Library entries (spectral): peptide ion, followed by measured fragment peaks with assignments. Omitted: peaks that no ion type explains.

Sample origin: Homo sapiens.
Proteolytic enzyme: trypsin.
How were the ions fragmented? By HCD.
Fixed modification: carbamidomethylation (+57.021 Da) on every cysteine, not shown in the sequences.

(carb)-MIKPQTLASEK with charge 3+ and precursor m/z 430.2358
130.086 52 = y1-17
147.113 61 = y1
185.129 11 = LA internal
187.144 20 = TL-28 internal
189.087 9 = SE-28 internal
215.139 13 = TL internal
217.082 9 = SE internal
226.119 19 = PQ internal
226.155 8 = KP internal
258.145 29 = y2-18
260.143 100 = a2
276.156 22 = y2
288.138 27 = b2
309.156 10 = PQT-18 internal
327.166 17 = PQT internal
362.695 9 = b6-18^2+
363.187 50 = y3
416.215 10 = y4-18
434.225 64 = y4
437.234 8 = y8^2+
547.309 24 = y5
648.357 22 = y6
742.392 12 = b6
873.469 25 = y8
Match probability: 0.99